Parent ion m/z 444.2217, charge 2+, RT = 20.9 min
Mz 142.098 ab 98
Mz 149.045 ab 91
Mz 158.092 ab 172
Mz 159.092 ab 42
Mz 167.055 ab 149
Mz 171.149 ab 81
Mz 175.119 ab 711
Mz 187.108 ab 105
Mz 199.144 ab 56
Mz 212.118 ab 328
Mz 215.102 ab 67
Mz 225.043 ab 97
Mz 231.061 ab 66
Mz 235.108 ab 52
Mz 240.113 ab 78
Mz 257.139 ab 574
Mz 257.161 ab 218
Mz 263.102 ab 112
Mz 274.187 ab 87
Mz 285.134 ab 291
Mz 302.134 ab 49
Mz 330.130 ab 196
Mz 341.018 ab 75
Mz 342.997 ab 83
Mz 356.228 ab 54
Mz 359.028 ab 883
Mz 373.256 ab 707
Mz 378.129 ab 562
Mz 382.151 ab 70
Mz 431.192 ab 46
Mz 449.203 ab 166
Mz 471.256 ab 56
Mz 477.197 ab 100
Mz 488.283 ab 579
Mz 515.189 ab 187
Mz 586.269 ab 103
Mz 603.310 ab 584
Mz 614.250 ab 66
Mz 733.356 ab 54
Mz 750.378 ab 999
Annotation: 175.119 (y(1) +R), 274.187 (y(2) +V), 373.256 (y(3) +V), 488.283 (y(4) +D), 603.310 (y(5) +D), 750.378 (y(6) +F), 285.134 (b(2) +HF), 515.189 (b(4) +DD), 158.092 (y(1)-17), 257.161 (y(2)-17), 356.228 (y(3)-17), 471.256 (y(4)-17), 733.356 (y(6)-17), 382.151 (b(3)-18), 257.139 (a(2)), 171.149 (internal VV-28), 187.108 (internal DV-28), 199.144 (internal VV), 215.102 (internal DV), 231.061 (internal DD), 235.108 (internal FD-28), 263.102 (internal FD), 330.130 (internal DDV), 378.129 (internal FDD), 477.197 (internal FDDV)
Match: HFDDVVR
How sure: confident
Modified residues: none; Mass error: -1.0 ppm; Share of listed intensity explained: 74%; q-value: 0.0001; Source protein: L-ornithine N(5)-monooxygenase [NAD(P)H] (MMYC01_200892, A0A175WGD7); Species: Madurella mycetomatis; Neutral mass: 886.429 Da; Order taken from the database: none

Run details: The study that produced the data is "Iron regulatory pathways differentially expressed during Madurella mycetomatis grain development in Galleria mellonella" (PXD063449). Taxon: Madurella mycetomatis. Conditions of this sample: strain: MM55; material: mycelia; treatment: iron limitation; time: 7 days; medium: iron-deplete yeast nitrogen base with glucose and glutamine, pH 6.5; extract: SDS lysate, FASP tryptic digest. The proteins had been digested by trypsin. Spectra were recorded on Q Exactive using HCD fragmentation.